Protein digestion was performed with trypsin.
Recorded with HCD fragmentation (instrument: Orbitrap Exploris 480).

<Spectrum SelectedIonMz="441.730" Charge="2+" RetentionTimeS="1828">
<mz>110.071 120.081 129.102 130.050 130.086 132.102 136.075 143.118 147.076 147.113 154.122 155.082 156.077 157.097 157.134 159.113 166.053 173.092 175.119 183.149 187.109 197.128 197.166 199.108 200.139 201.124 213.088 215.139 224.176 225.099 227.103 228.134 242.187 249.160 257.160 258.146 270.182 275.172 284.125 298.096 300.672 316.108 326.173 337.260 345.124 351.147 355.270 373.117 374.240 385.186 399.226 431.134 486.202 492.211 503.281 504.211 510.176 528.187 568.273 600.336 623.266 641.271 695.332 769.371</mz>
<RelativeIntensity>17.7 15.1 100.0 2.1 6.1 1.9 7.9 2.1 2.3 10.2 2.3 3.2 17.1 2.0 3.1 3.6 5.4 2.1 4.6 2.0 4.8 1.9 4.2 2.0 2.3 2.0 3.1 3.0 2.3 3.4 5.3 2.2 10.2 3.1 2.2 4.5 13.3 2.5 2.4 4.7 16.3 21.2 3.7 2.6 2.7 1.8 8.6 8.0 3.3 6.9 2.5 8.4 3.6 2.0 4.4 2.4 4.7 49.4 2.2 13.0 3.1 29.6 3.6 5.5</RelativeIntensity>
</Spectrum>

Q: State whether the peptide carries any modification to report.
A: Yes, record carbamidomethylation on C6.

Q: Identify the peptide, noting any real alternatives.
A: IKLPDC[+57.0215]H - near certain, 99%

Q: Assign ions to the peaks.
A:
mz,ion
110.071,imm(H)
156.077,y1
224.176,b2-H2O
242.187,b2
275.172,b5-H2O^2
298.096,y2-H2O
316.108,y2
326.173,internal LPD
337.260,b3-H2O
355.270,b3
373.117,internal PDC[+57.0215]
385.186,y6^2
431.134,y3
486.202,internal LPDC[+57.0215]
510.176,y4-H2O
528.187,y4
623.266,y5-H2O
641.271,y5
769.371,y6

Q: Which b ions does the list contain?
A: b2 and b3.

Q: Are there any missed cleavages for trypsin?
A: 1 (after K2).

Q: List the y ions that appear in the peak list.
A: y1, y2, y3, y4, y5 and y6.